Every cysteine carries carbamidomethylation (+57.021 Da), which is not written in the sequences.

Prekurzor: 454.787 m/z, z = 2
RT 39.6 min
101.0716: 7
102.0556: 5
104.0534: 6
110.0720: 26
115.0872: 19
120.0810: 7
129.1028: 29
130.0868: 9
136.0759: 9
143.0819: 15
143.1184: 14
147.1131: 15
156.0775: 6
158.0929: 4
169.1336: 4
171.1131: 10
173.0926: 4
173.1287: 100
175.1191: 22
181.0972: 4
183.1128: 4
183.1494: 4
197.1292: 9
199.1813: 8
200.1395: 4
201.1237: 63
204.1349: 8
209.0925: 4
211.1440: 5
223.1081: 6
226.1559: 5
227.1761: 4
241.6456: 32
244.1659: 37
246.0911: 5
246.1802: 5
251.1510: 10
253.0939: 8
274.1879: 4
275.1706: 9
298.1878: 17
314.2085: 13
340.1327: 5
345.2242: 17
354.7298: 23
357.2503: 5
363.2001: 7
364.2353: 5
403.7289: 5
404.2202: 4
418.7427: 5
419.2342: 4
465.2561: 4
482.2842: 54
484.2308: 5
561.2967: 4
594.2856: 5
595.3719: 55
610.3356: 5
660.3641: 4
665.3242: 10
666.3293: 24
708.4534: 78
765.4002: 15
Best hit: TVILHAVR (prob. 0.99)
Modifications: none; Elemental formula: C41H73N13O10; Theoretical neutral mass: 907.5603 Da; Explained intensity: 62%; Cleavages seen: 6 of 7; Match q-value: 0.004; Taxon: Homo sapiens; Termini: one end was not made by the enzyme; Stretches of unproven order: T1-V2
Peaks accounted for: 175.1191 y(1); 274.1879 y(2); 345.2242 y(3); 482.2842 y(4); 241.6456 y(4)(2+); 595.3719 y(5); 298.1878 y(5)(2+); 708.4534 y(6); 354.7298 y(6)(2+); 201.1237 b(2); 314.2085 b(3); 158.0929 y(1)-17; 465.2561 y(4)-17; 183.1128 b(2)-18; 173.1287 a(2); 143.1184 int(AV-28); 171.1131 int(AV); 199.1813 int(IL-28); 227.1761 int(IL); 251.1510 int(LH); 364.2353 int(ILH); 110.0720 immonium H

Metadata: The sample under study is from Homo sapiens. Sample conditions: run type: pooled QC; method: Q Exactive HF-X, label-free data-dependent acquisition, unfractionated. Proteins were cut into peptides with trypsin. The experiment used HCD for fragmentation.